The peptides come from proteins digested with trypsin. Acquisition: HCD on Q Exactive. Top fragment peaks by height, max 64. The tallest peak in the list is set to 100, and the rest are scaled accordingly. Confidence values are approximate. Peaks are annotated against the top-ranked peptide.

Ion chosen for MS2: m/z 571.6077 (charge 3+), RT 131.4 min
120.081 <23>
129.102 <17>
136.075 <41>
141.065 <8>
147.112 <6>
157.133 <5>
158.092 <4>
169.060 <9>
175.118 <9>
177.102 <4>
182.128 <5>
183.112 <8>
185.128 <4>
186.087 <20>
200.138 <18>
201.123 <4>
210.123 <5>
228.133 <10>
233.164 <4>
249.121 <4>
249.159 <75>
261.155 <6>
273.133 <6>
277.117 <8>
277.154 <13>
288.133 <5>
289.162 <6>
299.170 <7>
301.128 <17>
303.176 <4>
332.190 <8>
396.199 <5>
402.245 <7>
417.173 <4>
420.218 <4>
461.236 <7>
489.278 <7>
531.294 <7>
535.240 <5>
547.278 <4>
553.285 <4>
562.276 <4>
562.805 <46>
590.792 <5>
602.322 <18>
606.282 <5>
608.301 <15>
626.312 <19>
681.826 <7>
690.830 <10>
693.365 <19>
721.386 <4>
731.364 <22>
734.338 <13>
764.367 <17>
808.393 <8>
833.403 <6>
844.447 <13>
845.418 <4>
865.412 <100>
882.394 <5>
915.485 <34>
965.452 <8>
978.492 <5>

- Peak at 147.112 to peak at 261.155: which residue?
  Gap of 114.043 observed, consistent with residue mass 114.043 for asparagine (N).

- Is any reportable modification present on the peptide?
  No.

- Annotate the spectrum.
  120.081: F immonium, 129.102: y1-H2O, 147.112: y1, 158.092: a2, 169.060: b2-NH3, 186.087: b2, 261.155: y2, 332.190: y3, 461.236: y4, 547.278: y9(2+), 590.792: y10(2+), 608.301: y5, 626.312: y11(2+), 681.826: y12-H2O(2+), 690.830: y12(2+), 721.386: y6, 764.367: y13(2+), 833.403: y7-NH3, 965.452: y8

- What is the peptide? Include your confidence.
  - ANFEASKDELFEANK - 0.99

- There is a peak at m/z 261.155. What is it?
  The peak at m/z 261.155 comes from y2, that is, the last 2 residues (NK), charge 1+.